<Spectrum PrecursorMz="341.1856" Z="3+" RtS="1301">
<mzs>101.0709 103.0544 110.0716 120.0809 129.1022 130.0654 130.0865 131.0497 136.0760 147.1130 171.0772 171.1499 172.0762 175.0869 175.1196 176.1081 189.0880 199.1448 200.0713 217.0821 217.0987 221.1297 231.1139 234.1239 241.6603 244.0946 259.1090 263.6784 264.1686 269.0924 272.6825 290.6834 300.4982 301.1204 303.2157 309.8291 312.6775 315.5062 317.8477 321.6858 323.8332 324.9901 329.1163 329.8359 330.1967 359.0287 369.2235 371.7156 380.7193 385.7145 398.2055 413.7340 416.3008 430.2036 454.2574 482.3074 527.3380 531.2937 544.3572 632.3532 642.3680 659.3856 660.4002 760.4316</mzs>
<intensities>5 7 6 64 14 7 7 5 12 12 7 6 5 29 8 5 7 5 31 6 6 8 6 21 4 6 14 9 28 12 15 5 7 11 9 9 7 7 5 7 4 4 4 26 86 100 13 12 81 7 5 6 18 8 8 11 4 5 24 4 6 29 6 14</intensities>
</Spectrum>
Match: NFTDQLRK, 99%
Calculated mass: 1020.5352 Da | Bond coverage: 7 of 7 | Protein match: Protein argonaute-1 (AGO1, Q9UL18) | Protein positions: 467-474 | Residues whose order the peaks leave open: none
Fragment matches:
y5²⁺: 330.1967
y6²⁺: 380.7193
F immonium: 120.0809
y5: 659.3856
y4-NH3²⁺: 264.1686
y4: 544.3572
a2: 234.1239
y3: 416.3008
y4²⁺: 272.6825
y6: 760.4316
y1-H2O: 129.1022
y6-H2O²⁺: 371.7156
y1: 147.1130
y2: 303.2157
y7²⁺: 454.2574
internal TD-CO: 189.0880
y5-NH3²⁺: 321.6858
y1-NH3: 130.0865
internal DQ: 244.0946
internal TD: 217.0821
Q immonium: 101.0709
y4-NH3: 527.3380

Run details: This one is from Homo sapiens. The enzyme used for digestion was trypsin. Precursors were fragmented using HCD.